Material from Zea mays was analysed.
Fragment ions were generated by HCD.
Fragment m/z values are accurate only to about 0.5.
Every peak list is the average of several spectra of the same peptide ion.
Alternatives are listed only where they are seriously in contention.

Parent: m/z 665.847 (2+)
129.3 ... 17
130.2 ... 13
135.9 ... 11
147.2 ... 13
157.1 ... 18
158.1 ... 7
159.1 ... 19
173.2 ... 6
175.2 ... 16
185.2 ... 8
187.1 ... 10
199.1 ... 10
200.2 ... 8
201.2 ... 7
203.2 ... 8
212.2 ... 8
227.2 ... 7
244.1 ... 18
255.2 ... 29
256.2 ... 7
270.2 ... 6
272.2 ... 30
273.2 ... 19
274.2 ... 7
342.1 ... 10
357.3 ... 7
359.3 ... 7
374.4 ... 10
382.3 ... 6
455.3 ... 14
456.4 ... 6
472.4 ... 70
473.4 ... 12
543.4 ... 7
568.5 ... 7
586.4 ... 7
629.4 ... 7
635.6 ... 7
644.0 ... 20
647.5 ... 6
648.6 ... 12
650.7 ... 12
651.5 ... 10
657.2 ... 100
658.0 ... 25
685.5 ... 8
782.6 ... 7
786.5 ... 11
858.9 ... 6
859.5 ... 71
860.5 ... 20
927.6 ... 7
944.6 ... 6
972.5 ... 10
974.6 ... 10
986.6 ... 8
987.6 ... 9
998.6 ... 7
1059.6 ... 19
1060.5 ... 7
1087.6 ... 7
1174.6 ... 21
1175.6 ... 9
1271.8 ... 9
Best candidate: RSLDGGVTWSPR
Estimated probability: 0.99
Modified residues: none | Residues whose order the peaks leave open: none
Fragment ions:
129.3 ... 17 "a1"
130.2 ... 13 "unknown"
135.9 ... 11 "unknown"
147.2 ... 13 "unknown"
157.1 ... 18 "unknown"
158.1 ... 7 "unknown"
159.1 ... 19 "immonium W"
173.2 ... 6 "unknown"
175.2 ... 16 "y1"
185.2 ... 8 "unknown"
187.1 ... 10 "unknown"
199.1 ... 10 "unknown"
200.2 ... 8 "unknown"
201.2 ... 7 "unknown"
203.2 ... 8 "unknown"
212.2 ... 8 "unknown"
227.2 ... 7 "b2-NH3"
244.1 ... 18 "b2"
255.2 ... 29 "y2-NH3"
256.2 ... 7 "unknown"
270.2 ... 6 "unknown"
272.2 ... 30 "y2"
273.2 ... 19 "unknown"
274.2 ... 7 "unknown"
342.1 ... 10 "unknown"
357.3 ... 7 "b3"
359.3 ... 7 "y3"
374.4 ... 10 "unknown"
382.3 ... 6 "unknown"
455.3 ... 14 "b4-NH3"
456.4 ... 6 "unknown"
472.4 ... 70 "b4"
473.4 ... 12 "b4 13C"
543.4 ... 7 "unknown"
568.5 ... 7 "b6-H2O"
586.4 ... 7 "b6"
629.4 ... 7 "y5-NH3"
635.6 ... 7 "unknown"
644.0 ... 20 "unknown"
647.5 ... 6 "unknown"
648.6 ... 12 "unknown"
650.7 ... 12 "unknown"
651.5 ... 10 "unknown"
657.2 ... 100 "prec-H2O++"
658.0 ... 25 "unknown"
685.5 ... 8 "b7"
782.6 ... 7 "unknown"
786.5 ... 11 "b8"
858.9 ... 6 "unknown"
859.5 ... 71 "y8"
860.5 ... 20 "y8 13C"
927.6 ... 7 "unknown"
944.6 ... 6 "a9"
972.5 ... 10 "b9"
974.6 ... 10 "y9"
986.6 ... 8 "unknown"
987.6 ... 9 "unknown"
998.6 ... 7 "unknown"
1059.6 ... 19 "b10"
1060.5 ... 7 "b10 13C"
1087.6 ... 7 "y10"
1174.6 ... 21 "y11"
1175.6 ... 9 "y11 13C"
1271.8 ... 9 "unknown"